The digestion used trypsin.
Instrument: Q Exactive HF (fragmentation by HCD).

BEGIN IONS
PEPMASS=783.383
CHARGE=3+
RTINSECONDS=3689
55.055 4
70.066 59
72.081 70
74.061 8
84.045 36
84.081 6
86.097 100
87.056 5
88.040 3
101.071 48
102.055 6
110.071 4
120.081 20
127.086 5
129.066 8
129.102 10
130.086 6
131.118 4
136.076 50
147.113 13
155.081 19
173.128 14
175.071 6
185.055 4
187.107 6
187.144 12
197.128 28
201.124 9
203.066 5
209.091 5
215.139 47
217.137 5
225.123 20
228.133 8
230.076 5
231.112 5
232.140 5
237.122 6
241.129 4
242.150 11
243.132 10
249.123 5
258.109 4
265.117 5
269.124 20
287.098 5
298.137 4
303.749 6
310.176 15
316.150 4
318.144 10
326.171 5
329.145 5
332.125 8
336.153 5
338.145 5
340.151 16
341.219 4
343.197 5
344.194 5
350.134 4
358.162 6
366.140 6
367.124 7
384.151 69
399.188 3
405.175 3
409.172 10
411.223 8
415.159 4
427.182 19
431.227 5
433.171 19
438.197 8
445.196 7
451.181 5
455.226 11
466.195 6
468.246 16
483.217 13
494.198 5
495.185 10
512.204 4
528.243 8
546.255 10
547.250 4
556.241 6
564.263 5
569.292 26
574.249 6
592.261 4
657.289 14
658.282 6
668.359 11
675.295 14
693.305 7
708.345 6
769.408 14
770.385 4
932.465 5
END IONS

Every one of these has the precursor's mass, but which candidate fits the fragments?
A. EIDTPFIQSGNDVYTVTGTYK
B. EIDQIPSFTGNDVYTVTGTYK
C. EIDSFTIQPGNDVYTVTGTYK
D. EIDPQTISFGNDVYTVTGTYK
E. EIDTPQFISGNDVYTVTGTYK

The peptide is EIDSFTIQPGNDVYTVTGTYK (C). The b and y ion matches total 11 for A, 11 for B, 14 for C, 11 for D and 11 for E.

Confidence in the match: 99%
Fragment ions: 70.066 [P immonium], 72.081 [V immonium], 74.061 [y1^2], 84.045 [E-18 immonium], 84.081 [K-17 immonium], 86.097 [L/I immonium], 87.056 [N immonium], 88.040 [D immonium], 101.071 [Q immonium], 102.055 [a1], 120.081 [F immonium], 127.086 [int. PG-28], 129.102 [y1-18], 130.086 [y1-17], 136.076 [Y immonium], 147.113 [y1], 155.081 [int. PG], 173.128 [int. TV-28], 175.071 [int. DS-28], 185.055 [int. DS-18], 201.124 [int. TV], 203.066 [int. DS], 215.139 [a2], 225.123 [b2-18], 230.076 [int. ND], 231.112 [int. FT-18], 237.122 [int. YT-28], 242.150 [int. IQ], 243.132 [b2], 249.123 [int. FT], 265.117 [int. YT], 269.124 [int. PGN], 287.098 [int. GND], 310.176 [y2], 316.150 [int. IDS], 318.144 [int. SFT-18], 326.171 [y6-17^2], 329.145 [int. NDV], 332.125 [int. DSF-18], 336.153 [int. SFT], 340.151 [b3-18], 343.197 [int. TIQ], 350.134 [int. DSF], 358.162 [b3], 384.151 [int. PGND], 411.223 [y3], 427.182 [b4-18], 445.196 [b4], 451.181 [int. DSFT], 468.246 [y4], 483.217 [int. PGNDV], 564.263 [a5], 569.292 [y5], 574.249 [b5-18], 592.261 [b5], 668.359 [y6], 675.295 [b6-18], 693.305 [b6], 769.408 [y7], 932.465 [y8]